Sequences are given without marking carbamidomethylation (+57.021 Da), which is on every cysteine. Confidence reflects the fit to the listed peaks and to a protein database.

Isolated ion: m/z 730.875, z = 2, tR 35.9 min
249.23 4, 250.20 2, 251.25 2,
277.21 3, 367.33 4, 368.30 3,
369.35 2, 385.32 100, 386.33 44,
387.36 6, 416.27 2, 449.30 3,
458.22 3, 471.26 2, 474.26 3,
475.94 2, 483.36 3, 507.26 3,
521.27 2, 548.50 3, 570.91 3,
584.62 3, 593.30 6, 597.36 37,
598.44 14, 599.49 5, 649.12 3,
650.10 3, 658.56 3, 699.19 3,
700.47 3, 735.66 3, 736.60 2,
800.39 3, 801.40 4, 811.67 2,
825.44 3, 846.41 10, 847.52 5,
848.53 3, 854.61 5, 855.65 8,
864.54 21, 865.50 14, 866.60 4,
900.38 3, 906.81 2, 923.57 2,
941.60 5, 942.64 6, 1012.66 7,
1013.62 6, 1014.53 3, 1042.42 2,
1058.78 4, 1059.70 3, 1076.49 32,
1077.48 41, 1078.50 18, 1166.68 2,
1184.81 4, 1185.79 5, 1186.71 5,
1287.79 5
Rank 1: YLGDASKEPDPLR (secure)
Intensity explained: 53% | Cleavages seen: 6 of 12 | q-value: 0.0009
What each peak is: y3 385.32 | y5 597.36 | y7 854.61 | y8 941.60 | y9 1012.66 | y11 1184.81 | b2 277.21 | b4 449.30 | b8 864.54 | b10 1076.49 | y3-H2O 367.33 | y4-NH3 483.36 | y8-H2O 923.57 | y11-H2O 1166.68 | b8-H2O 846.41 | a2 249.23 | y5 M+1 598.44 | b8 M+1 865.50 | y9 M+1 1013.62

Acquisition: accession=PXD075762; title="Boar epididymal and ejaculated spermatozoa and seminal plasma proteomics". Sample source (organism): Sus scrofa domesticus. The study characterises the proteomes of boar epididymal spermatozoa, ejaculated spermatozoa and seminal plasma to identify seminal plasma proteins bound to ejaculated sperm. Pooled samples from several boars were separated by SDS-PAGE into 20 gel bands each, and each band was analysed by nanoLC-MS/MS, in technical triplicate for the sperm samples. Experimental condition: strain: Pietrain; material: ejaculated spermatozoa; health: mature fertile; fraction: gel band 16; extract: SDS extraction, SDS-PAGE in-gel tryptic digest. Protease for the digest: trypsin. Which instrument and fragmentation? LTQ Orbitrap Velos and CID. Fragment m/z values are accurate only to about 0.5.